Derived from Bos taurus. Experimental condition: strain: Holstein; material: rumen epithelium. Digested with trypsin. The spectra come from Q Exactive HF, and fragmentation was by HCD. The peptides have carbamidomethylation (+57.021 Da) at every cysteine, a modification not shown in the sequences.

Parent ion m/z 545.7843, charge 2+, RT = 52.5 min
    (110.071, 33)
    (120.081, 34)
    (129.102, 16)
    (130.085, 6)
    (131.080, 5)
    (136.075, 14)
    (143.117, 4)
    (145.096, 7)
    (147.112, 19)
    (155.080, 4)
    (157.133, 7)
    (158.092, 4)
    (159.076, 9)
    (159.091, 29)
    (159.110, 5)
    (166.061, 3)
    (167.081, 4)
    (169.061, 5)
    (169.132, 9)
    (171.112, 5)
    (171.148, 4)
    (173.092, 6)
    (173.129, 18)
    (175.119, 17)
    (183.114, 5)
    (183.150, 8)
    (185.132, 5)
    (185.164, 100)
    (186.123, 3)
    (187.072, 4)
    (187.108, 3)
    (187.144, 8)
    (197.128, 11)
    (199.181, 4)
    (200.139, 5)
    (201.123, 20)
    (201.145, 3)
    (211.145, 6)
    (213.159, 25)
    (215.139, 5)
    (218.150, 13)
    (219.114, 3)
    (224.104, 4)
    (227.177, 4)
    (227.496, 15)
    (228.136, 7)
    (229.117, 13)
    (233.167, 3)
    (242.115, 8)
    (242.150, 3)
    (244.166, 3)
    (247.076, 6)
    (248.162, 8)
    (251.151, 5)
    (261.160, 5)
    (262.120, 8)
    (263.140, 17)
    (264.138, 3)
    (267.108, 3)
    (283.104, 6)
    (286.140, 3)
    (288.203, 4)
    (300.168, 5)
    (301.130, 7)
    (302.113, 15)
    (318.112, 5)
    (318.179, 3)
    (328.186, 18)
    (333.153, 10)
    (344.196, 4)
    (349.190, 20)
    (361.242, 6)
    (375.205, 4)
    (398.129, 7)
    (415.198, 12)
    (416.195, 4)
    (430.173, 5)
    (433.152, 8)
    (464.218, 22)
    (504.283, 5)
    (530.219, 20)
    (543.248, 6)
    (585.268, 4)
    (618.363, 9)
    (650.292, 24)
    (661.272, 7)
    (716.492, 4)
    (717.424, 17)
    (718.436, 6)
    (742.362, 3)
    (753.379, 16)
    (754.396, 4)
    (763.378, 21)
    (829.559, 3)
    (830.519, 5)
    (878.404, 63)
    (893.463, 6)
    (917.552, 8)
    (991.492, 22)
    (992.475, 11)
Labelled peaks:
* 147.11 = y(1)
* 218.15 = y(2)
* 349.19 = y(3)
* 464.22 = y(4)
* 650.29 = y(5)
* 763.38 = y(6)
* 878.40 = y(7)
* 991.49 = y(8)
* 213.16 = b(2)
* 328.19 = b(3)
* 129.10 = y(1)-H2O
* 130.09 = y(1)-NH3
* 200.14 = y(2)-H2O
* 201.12 = y(2)-NH3
* 185.16 = a(2)
* 318.11 = int. DMA
* 415.20 = int. DLW
* 433.15 = int. WDM
* 530.22 = int. DLWD
* 159.09 = Imm-W
Hits:
1. VLDLWDMAK (firm, 99%)
Mods: none; Elemental formula: C50H79N11O14S; Matched intensity: 45%; Cleavages seen: 8 of 8; Stretches of unproven order: none